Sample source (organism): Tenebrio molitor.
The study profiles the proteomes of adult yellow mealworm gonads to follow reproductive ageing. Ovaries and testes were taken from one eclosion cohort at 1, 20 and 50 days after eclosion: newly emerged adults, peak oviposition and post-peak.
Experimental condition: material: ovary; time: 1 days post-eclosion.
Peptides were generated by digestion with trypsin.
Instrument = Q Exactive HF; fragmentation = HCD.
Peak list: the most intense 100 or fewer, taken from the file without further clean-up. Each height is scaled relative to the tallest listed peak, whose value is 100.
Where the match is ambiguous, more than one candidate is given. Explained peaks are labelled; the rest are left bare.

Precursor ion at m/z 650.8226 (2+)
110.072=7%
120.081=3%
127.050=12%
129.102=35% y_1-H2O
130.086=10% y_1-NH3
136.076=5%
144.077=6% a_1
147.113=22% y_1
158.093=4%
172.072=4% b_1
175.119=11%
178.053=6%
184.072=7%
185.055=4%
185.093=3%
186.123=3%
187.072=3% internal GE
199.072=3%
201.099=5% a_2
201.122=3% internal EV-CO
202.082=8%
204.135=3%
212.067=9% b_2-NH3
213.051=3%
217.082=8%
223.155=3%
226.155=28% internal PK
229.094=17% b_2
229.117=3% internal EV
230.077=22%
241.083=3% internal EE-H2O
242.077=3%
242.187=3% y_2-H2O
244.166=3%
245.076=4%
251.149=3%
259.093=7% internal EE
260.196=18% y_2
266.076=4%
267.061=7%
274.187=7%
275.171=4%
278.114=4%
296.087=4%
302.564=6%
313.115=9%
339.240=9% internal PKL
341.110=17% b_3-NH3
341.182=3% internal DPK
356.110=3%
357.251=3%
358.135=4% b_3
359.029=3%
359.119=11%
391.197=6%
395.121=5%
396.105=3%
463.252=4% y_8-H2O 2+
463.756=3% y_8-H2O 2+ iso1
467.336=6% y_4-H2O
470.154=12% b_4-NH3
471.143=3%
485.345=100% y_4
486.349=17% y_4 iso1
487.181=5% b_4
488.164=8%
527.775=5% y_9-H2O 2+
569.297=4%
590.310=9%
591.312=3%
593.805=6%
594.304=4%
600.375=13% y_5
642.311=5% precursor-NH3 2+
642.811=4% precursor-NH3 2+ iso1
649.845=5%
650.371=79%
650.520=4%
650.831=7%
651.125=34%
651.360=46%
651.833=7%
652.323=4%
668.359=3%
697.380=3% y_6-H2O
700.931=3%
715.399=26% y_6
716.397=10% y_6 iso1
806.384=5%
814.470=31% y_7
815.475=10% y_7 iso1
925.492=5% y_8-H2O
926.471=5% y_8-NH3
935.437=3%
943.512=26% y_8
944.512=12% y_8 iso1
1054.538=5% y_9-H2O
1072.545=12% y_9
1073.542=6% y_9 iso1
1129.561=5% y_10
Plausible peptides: {"[+57.0215]-NGEEVDDPKLK": "likely"}
Observed mass: 1299.631 Da